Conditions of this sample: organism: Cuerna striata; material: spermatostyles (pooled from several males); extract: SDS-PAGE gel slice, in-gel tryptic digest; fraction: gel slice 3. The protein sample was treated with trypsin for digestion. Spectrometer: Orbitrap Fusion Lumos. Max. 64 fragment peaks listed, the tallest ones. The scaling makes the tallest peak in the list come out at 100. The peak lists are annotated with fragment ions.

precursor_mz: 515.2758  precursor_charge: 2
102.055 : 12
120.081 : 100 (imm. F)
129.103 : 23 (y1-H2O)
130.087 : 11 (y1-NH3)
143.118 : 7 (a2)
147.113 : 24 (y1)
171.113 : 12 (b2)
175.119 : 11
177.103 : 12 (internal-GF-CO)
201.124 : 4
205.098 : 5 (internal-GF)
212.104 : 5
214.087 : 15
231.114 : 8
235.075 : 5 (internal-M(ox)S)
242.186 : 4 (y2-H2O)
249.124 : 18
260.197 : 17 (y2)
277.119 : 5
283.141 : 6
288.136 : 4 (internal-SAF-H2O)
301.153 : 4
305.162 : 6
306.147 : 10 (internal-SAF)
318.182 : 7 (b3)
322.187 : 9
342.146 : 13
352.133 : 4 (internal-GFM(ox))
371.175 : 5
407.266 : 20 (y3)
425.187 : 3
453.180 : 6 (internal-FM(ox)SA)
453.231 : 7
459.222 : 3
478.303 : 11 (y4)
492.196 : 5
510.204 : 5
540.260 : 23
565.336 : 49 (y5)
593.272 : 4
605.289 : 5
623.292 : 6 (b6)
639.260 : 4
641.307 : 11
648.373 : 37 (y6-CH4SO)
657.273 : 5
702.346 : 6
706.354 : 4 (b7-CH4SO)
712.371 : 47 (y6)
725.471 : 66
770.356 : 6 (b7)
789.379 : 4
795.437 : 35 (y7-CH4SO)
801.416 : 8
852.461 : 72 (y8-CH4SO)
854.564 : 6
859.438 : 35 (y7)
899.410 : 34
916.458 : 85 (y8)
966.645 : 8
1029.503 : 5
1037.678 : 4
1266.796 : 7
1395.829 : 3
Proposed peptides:
  LGFM(ox)SAFLK (99%)
Formula: C49H76N10O12S; Mass error: +0.5 ppm; Cleavages seen: 8 of 8; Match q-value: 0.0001